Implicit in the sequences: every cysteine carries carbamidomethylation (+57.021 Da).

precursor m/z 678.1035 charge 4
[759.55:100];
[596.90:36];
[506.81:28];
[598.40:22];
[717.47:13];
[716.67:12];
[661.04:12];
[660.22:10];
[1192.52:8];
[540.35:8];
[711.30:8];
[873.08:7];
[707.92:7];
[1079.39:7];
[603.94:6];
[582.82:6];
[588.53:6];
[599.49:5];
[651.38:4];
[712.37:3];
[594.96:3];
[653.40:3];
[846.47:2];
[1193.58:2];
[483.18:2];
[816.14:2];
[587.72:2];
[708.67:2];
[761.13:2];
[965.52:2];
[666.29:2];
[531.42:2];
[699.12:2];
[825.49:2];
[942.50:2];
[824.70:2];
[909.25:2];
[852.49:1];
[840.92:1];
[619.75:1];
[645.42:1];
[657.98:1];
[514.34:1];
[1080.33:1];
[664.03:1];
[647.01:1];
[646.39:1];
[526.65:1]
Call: TAVSHGLWLNIPDYDAPTQMVKPR, fairly high, 90%
PTMs: none
Molecular formula: C122H189N33O35S
Error: +3.8 ppm
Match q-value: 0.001
From protein: UDP-arabinopyranose mutase 1 (UAM1, Q8H8T0)
Residues whose order the peaks leave open: T1-L9, P12-D13, Y14-R24
Fragment ions: {"483.18": "b9^2", "506.81": "y13^3", "540.35": "b10^2", "596.90": "b11^2", "653.40": "y11^2", "759.55": "y13^2", "816.14": "y14^2", "873.08": "y15^2", "965.52": "b9", "1192.52": "b11", "1193.58": "b11 M+1"}

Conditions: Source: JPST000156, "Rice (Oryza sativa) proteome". Source organism: Oryza sativa. The sample: material: undifferentiated cultured cells; extract: tryptic digest; fraction: IEF fraction 4. Digestion: trypsin. Run on LTQ Orbitrap. MS2 resolution: low (0.5 m/z tolerance).